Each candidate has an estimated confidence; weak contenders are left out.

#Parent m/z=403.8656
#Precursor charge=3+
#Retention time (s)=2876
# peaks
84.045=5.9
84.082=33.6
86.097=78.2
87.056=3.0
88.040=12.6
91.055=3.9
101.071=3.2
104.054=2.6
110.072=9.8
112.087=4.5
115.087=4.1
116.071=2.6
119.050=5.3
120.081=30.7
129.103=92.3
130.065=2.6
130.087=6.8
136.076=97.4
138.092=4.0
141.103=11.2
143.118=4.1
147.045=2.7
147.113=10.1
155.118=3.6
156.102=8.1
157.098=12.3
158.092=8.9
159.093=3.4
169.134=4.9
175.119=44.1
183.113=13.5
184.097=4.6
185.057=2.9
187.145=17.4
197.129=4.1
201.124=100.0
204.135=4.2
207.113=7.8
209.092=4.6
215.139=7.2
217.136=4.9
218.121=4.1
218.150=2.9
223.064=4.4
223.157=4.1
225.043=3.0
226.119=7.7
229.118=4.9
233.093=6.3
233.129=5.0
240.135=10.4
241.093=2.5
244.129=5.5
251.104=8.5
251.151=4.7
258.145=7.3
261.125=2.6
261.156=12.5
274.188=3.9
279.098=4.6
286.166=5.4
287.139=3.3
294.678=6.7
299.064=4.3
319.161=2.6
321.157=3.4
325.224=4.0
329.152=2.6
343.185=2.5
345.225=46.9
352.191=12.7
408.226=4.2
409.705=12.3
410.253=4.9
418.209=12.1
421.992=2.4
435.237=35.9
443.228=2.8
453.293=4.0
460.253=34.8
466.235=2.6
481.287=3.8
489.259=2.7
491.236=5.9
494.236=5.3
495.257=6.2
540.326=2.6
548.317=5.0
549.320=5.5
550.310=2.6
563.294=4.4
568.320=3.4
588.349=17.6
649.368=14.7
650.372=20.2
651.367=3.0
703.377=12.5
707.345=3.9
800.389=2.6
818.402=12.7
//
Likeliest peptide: DLYDDKDGLR
How sure: very strong, 99%
Modifications: none; Mass error: +6.3 ppm; Intensity explained: 51%; Backbone bonds with an ion: 7 of 9; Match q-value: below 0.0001; From protein: Splicing factor 3A subunit 3 (SF3A3, Q12874); Location: 59-68; Protein's organism: Homo sapiens; Order taken from the database: D1-L2, G8-L9
Fragment ions: y1 175.119 | y3 345.225 | y4 460.253 | y5 588.349 | y5++ 294.678 | y6 703.377 | y6++ 352.191 | y7 818.402 | y7++ 409.705 | y8++ 491.236 | b2 229.118 | y1-NH3 158.092 | y4-NH3 443.228 | y5-NH3++ 286.166 | y6-H2O++ 343.185 | y7-H2O 800.389 | a1 88.040 | a2 201.124 | internal DK 244.129 | internal YD-CO 251.104 | internal YD 279.098 | imm K-NH3 84.082 | imm L/I 86.097 | imm R-NH3 112.087 | imm Y 136.076

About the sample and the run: The sample was prepared from Homo sapiens. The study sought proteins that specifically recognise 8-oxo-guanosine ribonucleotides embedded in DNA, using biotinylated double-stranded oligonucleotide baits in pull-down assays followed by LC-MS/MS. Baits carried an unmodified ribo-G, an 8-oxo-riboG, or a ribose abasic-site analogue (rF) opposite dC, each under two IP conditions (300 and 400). Proteins were subjected to digestion with trypsin. Spectra from Q Exactive, fragmentation method HCD.